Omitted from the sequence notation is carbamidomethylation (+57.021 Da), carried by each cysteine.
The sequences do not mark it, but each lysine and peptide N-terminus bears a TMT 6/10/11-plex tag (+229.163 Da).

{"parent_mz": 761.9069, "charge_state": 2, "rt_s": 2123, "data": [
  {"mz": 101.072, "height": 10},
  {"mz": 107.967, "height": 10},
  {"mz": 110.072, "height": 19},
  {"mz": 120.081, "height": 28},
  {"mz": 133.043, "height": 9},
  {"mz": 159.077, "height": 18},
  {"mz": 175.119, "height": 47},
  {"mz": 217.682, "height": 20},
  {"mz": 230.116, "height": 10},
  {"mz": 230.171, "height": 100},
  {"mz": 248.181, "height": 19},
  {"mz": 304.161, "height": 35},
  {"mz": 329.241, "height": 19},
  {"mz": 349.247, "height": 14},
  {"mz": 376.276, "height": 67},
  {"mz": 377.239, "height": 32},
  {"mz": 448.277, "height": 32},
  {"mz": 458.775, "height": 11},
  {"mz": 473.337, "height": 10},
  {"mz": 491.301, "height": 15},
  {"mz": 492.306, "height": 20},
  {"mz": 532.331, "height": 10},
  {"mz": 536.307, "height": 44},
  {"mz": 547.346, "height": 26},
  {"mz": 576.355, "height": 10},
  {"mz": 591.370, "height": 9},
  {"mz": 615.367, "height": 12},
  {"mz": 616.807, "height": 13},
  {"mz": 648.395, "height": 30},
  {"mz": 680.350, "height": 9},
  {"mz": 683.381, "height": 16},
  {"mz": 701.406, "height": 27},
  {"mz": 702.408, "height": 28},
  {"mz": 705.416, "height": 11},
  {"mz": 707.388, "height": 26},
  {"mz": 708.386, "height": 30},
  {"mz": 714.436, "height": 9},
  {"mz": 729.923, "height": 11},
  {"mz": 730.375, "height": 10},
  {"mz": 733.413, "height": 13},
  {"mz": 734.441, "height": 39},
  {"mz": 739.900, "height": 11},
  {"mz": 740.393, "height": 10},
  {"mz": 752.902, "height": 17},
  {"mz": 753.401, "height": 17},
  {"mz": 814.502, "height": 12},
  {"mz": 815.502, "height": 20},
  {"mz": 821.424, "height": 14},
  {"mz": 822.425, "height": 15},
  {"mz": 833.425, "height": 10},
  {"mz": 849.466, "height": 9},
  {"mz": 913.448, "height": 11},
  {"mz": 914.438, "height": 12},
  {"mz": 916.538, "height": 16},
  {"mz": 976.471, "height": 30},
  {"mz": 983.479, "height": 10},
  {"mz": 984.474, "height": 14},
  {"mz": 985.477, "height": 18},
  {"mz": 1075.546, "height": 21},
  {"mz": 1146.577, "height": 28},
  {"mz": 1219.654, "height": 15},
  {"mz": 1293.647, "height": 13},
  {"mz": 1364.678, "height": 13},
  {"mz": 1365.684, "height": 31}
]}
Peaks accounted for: {"175.119": "y1 +R", "304.161": "y2 +E", "976.471": "y10", "1075.546": "y11 +V", "1146.577": "y12 +A", "377.239": "b1 +F", "448.277": "b2 +A", "547.346": "b3 +V", "705.416": "b5 +GT", "849.466": "b7 +SG", "1219.654": "b11", "349.247": "a1", "752.902": "prec-H2O++", "753.401": "prec-NH3++", "120.081": "imm F", "230.171": "tag ion"}
Leading candidate: FAVGTSGLGAEER
Confidence: secure, 99%
Lower-ranked matches: n/a
Elemental formula: C63[13C]4H108N17[15N]O22
Calculated mass: 1521.7990 Da
Mass error: +0.2 ppm
Intensity explained: 36%
Cleavages seen: 7 of 12
Protein: Hexosyltransferase (B3galt6, D3ZQC1)
Species: Rattus norvegicus
Neutral mass: 1521.799 Da

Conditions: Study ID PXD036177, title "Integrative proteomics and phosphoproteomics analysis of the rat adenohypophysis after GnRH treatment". The sample material stems from Rattus norvegicus. Conditions of this sample: material: adenohypophysis; multiplexed conditions: negative control and GnRH (gonadorelin) treated. Proteins were cut into peptides with trypsin. Instrument: Q Exactive HF (fragmentation by HCD).